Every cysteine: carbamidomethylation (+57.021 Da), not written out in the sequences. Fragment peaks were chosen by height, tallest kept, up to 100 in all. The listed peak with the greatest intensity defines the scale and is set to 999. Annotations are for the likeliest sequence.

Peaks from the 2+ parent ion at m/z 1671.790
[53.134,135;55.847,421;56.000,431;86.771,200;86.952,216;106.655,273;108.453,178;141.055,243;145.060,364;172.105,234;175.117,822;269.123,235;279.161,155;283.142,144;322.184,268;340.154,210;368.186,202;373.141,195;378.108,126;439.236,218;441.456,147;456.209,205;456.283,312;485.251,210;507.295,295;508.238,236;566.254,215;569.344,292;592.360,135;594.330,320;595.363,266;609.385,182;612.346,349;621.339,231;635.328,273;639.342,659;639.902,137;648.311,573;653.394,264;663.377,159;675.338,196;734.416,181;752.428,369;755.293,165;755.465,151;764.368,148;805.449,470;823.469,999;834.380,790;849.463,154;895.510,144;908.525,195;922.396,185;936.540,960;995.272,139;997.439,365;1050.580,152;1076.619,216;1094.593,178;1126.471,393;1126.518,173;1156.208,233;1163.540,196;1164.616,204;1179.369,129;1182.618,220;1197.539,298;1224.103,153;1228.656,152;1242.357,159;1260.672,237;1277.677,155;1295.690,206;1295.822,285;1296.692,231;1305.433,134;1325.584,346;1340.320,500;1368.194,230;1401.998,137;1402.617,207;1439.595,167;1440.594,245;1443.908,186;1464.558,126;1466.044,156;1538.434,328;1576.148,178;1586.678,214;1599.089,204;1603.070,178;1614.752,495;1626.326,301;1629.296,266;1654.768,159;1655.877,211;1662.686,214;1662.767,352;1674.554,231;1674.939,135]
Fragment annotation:
175.117 y1
322.184 y2
485.251 y3
648.311 y4
834.380 y6
997.439 y7
1126.471 y8
1197.539 y9
1325.584 y10
1439.595 y11
1586.678 y12
1614.752 y29++
269.123 b4
368.186 b5
439.236 b6
639.342 b8
752.428 b9
823.469 b10
936.540 b11
1295.690 b15
621.339 b8-H2O
734.416 b9-H2O
805.449 b10-H2O
1076.619 b13-H2O
1277.677 b15-H2O
1662.767 precursor-H2O++
1296.692 b15 isotope
1440.594 y11 isotope
Best candidate: GGPGVASILAIGTSNPSNYFNQAEYADYYFR
Conf.: 99%
Formula: C152H216N38O48
Theoretical neutral mass: 3341.5629 Da
Matched intensity: 41%
Bond coverage: 20 of 30
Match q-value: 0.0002
Neutral mass: 3341.565 Da
Order not shown by the fragments: P3-G4, S7-I8, G12-N15, P16-Y19, A26-D27

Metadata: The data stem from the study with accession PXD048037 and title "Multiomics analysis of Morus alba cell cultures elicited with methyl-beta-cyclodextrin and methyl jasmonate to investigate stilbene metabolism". The sample derives from Morus alba. The sample: material: suspension culture cells; extract: total protein, phenol extraction, tryptic digest. The proteins were cleaved with trypsin. How were the spectra acquired? On 6550 iFunnel Q-TOF LC/MS, using CID.